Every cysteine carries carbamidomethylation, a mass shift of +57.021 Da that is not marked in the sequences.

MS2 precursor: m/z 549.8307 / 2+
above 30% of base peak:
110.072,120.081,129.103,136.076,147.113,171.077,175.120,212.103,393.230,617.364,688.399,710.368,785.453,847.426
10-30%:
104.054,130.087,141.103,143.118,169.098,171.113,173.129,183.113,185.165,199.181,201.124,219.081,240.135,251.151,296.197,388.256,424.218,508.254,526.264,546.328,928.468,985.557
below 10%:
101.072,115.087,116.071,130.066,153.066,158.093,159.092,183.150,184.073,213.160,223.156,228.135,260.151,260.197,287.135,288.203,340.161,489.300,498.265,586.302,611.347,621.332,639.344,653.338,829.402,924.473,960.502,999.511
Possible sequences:
1. ISLPAAGTGALK, very high, 99%
Chemical formula: C49H87N13O15; Theoretical neutral mass: 1097.6445 Da; Cleavages seen: 9 of 11
Peak labels: 785.453 y(9) | 688.399 y(8) | 617.364 y(7) | 129.103 y(1)-18 | 393.230 y(9)(2+) | 147.113 y(1) | 201.124 b(2) | 183.113 b(2)-18 | 546.328 y(6) | 173.129 a(2) | 130.087 y(1)-17 | 240.135 internal-PAA | 388.256 y(4) | 296.197 b(3)-18 | 260.197 y(2) | 287.135 internal-AGTG | 489.300 y(5)

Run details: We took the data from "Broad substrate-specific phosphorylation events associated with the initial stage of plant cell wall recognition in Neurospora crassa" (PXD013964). Derived from Neurospora crassa. Recorded for this sample: strain: FGSC 2489; genotype: wild type; medium: Vogel's salts, pre-grown on 2% sucrose; treatment: cellobiose; dose: 0.5%; time: 2 minute. The proteins underwent trypsin digestion. Which instrument? Q Exactive.